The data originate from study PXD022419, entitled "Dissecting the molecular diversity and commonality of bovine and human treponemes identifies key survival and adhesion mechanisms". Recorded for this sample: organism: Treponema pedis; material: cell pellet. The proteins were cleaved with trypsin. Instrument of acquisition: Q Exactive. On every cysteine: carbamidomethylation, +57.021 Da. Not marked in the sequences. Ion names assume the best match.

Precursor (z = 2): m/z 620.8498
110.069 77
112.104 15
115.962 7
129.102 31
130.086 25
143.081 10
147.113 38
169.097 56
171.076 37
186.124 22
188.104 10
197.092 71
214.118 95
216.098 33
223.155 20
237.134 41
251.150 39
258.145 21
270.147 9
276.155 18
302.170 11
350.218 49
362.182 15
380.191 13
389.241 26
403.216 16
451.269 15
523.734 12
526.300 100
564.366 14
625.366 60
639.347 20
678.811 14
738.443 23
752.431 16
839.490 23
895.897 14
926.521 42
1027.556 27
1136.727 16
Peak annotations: 110.069 [H immonium]; 129.102 [y_1-H2O]; 130.086 [y_1-NH3]; 147.113 [y_1]; 186.124 [a_2]; 188.104 [int. NT-CO]; 197.092 [b_2-NH3]; 214.118 [b_2]; 216.098 [int. NT]; 223.155 [int. HI-CO]; 237.134 [int. VH]; 251.150 [int. HI]; 258.145 [y_2-H2O]; 276.155 [y_2]; 302.170 [int. STI]; 350.218 [int. IVH]; 362.182 [int. HIE-H2O]; 380.191 [int. HIE]; 389.241 [y_3]; 403.216 [int. TSTI]; 451.269 [int. TIVH]; 526.300 [y_4]; 625.366 [y_5]; 738.443 [y_6]; 839.490 [y_7]; 926.521 [y_8]
Match: VNTSTIVHIEK, secure
Mods: none; Formula: C54H93N15O18; Bonds covered: 9 of 10; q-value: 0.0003; Protein: Uncharacterized protein TP-0789 domain-containing protein (TPE_2750, S5ZRA6); Stretches of unproven order: V1-N2